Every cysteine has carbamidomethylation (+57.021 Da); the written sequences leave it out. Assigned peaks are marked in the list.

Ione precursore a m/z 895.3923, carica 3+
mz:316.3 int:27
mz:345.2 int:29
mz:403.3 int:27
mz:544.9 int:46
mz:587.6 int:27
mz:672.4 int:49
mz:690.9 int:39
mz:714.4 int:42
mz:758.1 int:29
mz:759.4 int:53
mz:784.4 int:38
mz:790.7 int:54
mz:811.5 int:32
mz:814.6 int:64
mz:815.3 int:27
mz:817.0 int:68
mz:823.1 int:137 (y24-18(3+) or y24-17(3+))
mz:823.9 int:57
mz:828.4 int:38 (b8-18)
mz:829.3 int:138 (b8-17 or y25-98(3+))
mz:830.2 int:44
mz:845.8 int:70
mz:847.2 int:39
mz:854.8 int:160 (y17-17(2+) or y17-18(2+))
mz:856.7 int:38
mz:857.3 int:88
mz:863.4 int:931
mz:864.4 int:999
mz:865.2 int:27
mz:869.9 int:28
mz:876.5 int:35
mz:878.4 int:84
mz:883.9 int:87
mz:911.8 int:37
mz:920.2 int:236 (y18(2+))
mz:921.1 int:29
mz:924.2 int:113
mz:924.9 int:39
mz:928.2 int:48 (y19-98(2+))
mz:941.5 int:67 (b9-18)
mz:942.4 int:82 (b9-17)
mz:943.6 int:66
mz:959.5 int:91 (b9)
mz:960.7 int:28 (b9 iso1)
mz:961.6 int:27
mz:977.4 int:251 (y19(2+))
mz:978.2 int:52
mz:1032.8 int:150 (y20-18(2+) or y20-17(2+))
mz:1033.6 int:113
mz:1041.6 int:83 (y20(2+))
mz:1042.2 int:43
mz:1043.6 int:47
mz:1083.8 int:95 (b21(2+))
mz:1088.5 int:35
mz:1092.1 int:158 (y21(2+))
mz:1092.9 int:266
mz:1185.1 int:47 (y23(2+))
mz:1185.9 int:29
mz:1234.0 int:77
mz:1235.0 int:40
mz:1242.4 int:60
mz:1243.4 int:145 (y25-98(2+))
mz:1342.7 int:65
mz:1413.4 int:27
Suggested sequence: TVDGETENLPNGDSSPKSS(+79.97)VAADGEK
Certainty: 40%
Next best: TVDGETENLPNGDSS(+79.97)PKSSVAADGEK 25%; TVDGETENLPNGDSSPKS(+79.97)SVAADGEK 25%; TVDGETENLPNGDS(+79.97)SPKSSVAADGEK 5%
Same sequence; the site is what is uncertain.
Species: Arabidopsis thaliana
Measured neutral mass: 2683.155 Da

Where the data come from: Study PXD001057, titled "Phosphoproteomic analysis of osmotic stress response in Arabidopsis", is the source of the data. Source organism: Arabidopsis thaliana. Sample details: strain: Columbia-0; genotype: wild type; time: 10 d growth, 5 min treatment; medium: modified Murashige and Skoog liquid medium with 1% sucrose; extract: soluble fraction, phosphopeptides enriched by TiO2; fraction: SCX fraction 7. The peptides were measured on LTQ Orbitrap. Fragment masses are of low resolution, good to about 0.5 m/z.